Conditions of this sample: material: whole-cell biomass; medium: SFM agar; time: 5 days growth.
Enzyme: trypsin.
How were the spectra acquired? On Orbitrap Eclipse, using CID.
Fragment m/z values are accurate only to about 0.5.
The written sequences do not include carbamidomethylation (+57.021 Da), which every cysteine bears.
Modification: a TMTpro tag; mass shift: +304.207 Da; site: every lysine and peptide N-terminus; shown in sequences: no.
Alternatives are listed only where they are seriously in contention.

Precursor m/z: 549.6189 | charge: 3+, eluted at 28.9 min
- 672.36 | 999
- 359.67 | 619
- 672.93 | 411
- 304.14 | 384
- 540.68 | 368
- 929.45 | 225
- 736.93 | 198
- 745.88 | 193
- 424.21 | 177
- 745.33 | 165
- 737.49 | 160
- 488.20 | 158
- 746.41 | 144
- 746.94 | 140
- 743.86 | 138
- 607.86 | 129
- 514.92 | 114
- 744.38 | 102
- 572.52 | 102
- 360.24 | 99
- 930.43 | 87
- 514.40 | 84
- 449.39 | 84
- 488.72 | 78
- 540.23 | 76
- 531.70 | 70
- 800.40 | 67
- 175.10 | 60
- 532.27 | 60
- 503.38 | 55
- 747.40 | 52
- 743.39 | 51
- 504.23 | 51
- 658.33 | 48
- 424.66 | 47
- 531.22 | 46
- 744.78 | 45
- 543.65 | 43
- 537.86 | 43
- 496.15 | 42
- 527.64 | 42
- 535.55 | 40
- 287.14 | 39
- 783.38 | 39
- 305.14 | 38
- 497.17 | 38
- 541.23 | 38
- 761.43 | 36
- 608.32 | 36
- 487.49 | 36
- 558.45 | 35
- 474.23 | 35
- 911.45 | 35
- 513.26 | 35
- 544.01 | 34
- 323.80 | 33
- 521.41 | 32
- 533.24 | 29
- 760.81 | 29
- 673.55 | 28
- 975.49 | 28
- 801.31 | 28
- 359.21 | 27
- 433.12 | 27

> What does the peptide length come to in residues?
The peptide is 12 residues long.

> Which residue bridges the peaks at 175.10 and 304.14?
The step is 129.04; glutamate (E) has residue mass 129.04 and matches it.

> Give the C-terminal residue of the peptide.
Arginine (R).

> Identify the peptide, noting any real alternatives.
RAADEQPAAEER [99%]

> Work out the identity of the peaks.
[(672.36, "y6+ or b10++"), (359.67, "b4++"), (304.14, "y2+"), (929.45, "y8+"), (736.93, "b11++"), (424.21, "b5++"), (488.20, "b6++"), (607.86, "b9++"), (572.52, "b8++"), (930.43, "y8+ M+1"), (514.40, "b2-H2O+ or y9-NH3++"), (800.40, "y7+"), (175.10, "y1+"), (532.27, "b2+"), (287.14, "y2-NH3+"), (975.49, "b6+"), (801.31, "y7+ M+1")]

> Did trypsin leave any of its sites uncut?
1, after R1.